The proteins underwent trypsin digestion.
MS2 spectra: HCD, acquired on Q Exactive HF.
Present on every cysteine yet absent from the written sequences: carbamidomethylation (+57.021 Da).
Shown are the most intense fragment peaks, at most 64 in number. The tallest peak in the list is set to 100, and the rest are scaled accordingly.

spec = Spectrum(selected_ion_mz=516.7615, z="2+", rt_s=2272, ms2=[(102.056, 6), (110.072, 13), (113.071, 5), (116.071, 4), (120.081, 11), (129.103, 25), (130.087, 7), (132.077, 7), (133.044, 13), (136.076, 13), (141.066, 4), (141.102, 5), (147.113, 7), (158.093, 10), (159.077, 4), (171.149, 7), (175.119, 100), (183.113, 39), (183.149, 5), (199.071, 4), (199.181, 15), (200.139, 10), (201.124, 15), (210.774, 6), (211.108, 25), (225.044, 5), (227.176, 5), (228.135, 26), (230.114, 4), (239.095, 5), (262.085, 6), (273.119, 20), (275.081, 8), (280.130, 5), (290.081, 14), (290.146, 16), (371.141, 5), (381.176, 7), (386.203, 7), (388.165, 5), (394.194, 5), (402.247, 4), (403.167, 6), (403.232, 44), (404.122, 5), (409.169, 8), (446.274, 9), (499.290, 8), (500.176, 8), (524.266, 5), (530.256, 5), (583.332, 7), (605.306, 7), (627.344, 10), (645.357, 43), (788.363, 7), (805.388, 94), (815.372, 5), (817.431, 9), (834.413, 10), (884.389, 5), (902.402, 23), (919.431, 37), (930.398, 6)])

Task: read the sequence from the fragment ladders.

The precursor ion (m/z 516.7615, charge 2+) has a neutral mass of 1031.508 Da.

y ladder as read from the C-terminus, with water plus a proton (19.018) as the base:
y1 175.119: +156.101 = R
y2 290.146: +115.027 = D
y3 403.232: +113.086 = L/I
y5 645.357: +242.125 = a gap, perhaps E + L/I, or K + N
y6 805.388: +160.031 = C(+57.02)
y7 919.431: +114.043 = N
What is left from the last y ion to MH+: 113.08 = L/I

b ladder from the N-terminus, baseline proton = 1.007:
b2 228.135: +227.128 = a gap, perhaps A + R, or L/I + N, or Q + V
b3 388.165: +160.030 = C(+57.02)

Reading, N- to C-terminus: LNC{242.125}LDR (unresolved stretches are given as masses). Leu and Ile weigh the same, so both are written L.

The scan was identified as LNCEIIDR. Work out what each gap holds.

242.125: EI, 242.127 by calculation
The whole peptide comes to 1031.507 Da, against 1031.508 measured.

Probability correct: 99%
What each peak is: 175.119 = y(1), 290.146 = y(2), 403.232 = y(3), 645.357 = y(5), 805.388 = y(6), 919.431 = y(7), 228.135 = b(2), 388.165 = b(3), 158.093 = y(1)-NH3, 273.119 = y(2)-NH3, 386.203 = y(3)-NH3, 499.290 = y(4)-NH3, 627.344 = y(5)-H2O, 788.363 = y(6)-NH3, 394.194 = y(6)-H2O^2+, 902.402 = y(7)-NH3, 211.108 = b(2)-NH3, 371.141 = b(3)-NH3, 500.176 = b(4)-NH3, 200.139 = a(2), 199.181 = int II-CO, 227.176 = int II, 262.085 = int CE-CO, 275.081 = int NC, 290.081 = int CE, 403.167 = int CEI, 404.122 = int NCE, 102.056 = imm. E, 133.044 = imm. C(cam)